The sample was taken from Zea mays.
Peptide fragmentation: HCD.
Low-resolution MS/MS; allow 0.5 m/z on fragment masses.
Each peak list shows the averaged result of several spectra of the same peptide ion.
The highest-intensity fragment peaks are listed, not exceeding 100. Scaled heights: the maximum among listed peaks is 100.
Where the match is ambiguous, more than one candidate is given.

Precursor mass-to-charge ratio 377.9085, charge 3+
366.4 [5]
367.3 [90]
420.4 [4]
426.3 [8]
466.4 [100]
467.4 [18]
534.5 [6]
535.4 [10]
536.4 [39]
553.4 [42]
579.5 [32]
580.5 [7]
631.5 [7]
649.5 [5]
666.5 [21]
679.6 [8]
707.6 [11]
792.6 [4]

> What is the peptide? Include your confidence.
RPLVLQLHR - very strong

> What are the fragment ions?
367.3 (b3), 466.4 (b4), 467.4 (b4 M+1), 536.4 (y4-NH3), 553.4 (y4), 579.5 (b5), 580.5 (b5 M+1), 649.5 (y5-NH3), 666.5 (y5), 679.6 (a6), 707.6 (b6)

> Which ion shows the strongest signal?
mz=466.4; ion=b4; description=the first 4 residues (RPLV), charge 1+

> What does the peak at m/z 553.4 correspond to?
That's y4 at m/z 553.4, in other words the last 4 residues (QLHR), charge 1+.